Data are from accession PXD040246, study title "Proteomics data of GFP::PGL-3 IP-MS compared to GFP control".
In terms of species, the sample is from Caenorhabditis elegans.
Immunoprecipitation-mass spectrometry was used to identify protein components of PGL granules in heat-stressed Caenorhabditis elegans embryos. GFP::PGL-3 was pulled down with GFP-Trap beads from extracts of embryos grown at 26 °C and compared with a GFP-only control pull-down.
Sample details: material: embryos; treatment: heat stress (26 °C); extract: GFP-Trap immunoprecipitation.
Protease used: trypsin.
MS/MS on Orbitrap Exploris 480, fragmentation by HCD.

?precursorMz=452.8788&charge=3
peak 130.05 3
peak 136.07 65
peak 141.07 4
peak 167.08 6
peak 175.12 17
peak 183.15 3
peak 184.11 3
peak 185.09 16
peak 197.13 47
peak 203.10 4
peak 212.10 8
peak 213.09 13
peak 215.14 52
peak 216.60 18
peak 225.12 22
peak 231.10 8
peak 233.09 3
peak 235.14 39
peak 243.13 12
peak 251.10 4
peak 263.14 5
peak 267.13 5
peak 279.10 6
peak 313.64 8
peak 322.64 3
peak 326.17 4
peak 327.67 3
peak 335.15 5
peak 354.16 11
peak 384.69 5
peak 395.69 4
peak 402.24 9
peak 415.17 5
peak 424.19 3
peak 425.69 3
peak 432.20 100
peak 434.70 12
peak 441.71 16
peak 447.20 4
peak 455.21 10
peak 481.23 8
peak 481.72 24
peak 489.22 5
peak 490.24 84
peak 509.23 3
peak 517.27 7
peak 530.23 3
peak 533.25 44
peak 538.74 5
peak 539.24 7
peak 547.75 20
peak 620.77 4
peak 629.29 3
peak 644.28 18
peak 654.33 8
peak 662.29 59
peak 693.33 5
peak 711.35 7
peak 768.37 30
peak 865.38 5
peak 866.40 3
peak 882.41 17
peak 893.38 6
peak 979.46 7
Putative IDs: {"VYDPNGGHDNLR": "90%"}
Modified residues: none
Elemental formula: C57H85N19O20
Precursor error: -5.3 ppm
Share of listed intensity explained: 47%
Species: Caenorhabditis elegans
Observed mass: 1355.615 Da
Order taken from the database: V1-Y2, N10-L11
Marked peaks: 490.24 y9²⁺, 136.07 imm Y, 235.14 a2, 768.37 y7, 481.72 y9-NH3²⁺, 547.75 y10²⁺, 882.41 y8, 175.12 y1, 441.71 y8²⁺, 185.09 internal DP-CO, 213.09 internal DP, 402.24 y3, 481.23 y9-H2O²⁺, 654.33 y5, 212.10 internal PN, 979.46 y9, 711.35 y6, 517.27 y4, 539.24 y10-NH3²⁺, 279.10 internal YD, 263.14 b2, 384.69 y7²⁺, 538.74 y10-H2O²⁺, 865.38 y8-NH3, 251.10 internal YD-CO, 620.77 y11-NH3²⁺, 327.67 y5²⁺, 184.11 internal PN-CO